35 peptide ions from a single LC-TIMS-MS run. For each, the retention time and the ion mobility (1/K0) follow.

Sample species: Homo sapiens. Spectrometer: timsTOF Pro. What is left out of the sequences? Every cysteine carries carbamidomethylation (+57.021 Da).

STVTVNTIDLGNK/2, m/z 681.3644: 47.2 min, 1/K0 0.970
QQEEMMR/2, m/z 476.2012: 15.9 min, 1/K0 0.827
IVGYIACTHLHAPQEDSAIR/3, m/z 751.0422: 48.4 min, 1/K0 0.955
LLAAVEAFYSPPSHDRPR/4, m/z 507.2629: 56.6 min, 1/K0 0.842
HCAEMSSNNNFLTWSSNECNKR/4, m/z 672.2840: 44.4 min, 1/K0 0.914
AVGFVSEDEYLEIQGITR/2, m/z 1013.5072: 80.9 min, 1/K0 1.177
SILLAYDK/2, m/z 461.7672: 46.9 min, 1/K0 0.815
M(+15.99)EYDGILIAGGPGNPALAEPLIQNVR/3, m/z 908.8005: 90.3 min, 1/K0 1.117
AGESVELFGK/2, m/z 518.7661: 45.2 min, 1/K0 0.845
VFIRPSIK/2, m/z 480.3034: 33.5 min, 1/K0 0.863
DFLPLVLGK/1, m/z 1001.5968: 83.4 min, 1/K0 1.242
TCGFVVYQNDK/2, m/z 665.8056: 39.8 min, 1/K0 0.960
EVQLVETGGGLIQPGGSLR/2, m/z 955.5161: 73.2 min, 1/K0 1.122
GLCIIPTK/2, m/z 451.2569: 47.9 min, 1/K0 0.797
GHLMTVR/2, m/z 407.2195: 15.0 min, 1/K0 0.797
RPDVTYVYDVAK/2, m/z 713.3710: 44.1 min, 1/K0 1.010
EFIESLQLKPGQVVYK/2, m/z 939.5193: 65.5 min, 1/K0 1.179
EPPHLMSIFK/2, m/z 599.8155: 57.2 min, 1/K0 0.927
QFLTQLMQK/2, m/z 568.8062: 58.9 min, 1/K0 0.914
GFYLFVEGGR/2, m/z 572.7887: 69.0 min, 1/K0 0.904
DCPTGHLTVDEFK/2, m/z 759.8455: 46.0 min, 1/K0 1.010
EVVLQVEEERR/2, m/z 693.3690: 34.5 min, 1/K0 0.982
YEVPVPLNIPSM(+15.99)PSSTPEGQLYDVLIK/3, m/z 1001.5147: 101.1 min, 1/K0 1.037
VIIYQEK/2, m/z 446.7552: 29.2 min, 1/K0 0.806
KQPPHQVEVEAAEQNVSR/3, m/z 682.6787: 27.4 min, 1/K0 0.878
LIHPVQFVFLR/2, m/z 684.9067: 71.7 min, 1/K0 1.015
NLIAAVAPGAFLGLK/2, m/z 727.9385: 91.1 min, 1/K0 1.024
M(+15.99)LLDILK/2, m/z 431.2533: 65.2 min, 1/K0 0.796
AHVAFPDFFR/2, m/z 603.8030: 65.3 min, 1/K0 0.926
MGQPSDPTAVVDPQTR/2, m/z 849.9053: 43.9 min, 1/K0 1.037
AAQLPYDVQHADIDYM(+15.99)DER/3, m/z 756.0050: 54.7 min, 1/K0 0.914
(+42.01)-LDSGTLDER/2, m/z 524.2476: 22.7 min, 1/K0 0.836
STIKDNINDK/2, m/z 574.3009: 15.8 min, 1/K0 0.887
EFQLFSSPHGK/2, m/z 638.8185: 45.2 min, 1/K0 0.941
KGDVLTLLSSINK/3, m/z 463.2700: 68.8 min, 1/K0 0.788